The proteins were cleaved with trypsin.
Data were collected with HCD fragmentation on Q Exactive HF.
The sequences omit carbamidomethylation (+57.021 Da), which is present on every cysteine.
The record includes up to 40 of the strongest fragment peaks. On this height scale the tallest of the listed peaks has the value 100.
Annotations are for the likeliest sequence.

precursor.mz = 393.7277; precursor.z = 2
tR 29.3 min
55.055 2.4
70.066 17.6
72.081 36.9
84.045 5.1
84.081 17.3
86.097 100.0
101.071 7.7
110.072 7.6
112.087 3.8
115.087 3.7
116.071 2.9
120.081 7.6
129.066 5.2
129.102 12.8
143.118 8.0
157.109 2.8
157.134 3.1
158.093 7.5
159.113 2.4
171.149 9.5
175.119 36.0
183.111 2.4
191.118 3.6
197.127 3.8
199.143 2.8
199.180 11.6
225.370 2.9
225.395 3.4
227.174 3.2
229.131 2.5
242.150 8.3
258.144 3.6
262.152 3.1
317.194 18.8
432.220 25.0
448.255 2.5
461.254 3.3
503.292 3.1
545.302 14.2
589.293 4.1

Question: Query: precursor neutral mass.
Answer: 785.441 Da [(m/z − 1.00728) × 2].

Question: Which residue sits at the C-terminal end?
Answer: R (arginine).

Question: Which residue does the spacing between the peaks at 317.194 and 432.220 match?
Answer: With a residue mass of 115.027, aspartate (D) matches the gap of 115.026.

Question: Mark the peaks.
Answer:
- 175.12: y1 +R
- 317.19: y3 +AA
- 432.22: y4 +D
- 545.30: y5 +L
- 129.07: b2 +GA
- 242.15: b3 +L
- 157.11: y1-H2O
- 158.09: y1-NH3
- 229.13: y2-NH3
- 101.07: a2
- 199.18: int. LL-CO
- 227.17: int. LL
- 86.10: Imm-L/I
- 112.09: Imm-R-NH3

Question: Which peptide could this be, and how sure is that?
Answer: GALLDAAR, 0.95

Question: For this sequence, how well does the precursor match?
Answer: Theoretical m/z 393.7271; mass error +1.6 ppm.

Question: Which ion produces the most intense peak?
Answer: At m/z 86.097 the ion is Imm-L/I, which denotes the immonium ion of leucine or isoleucine.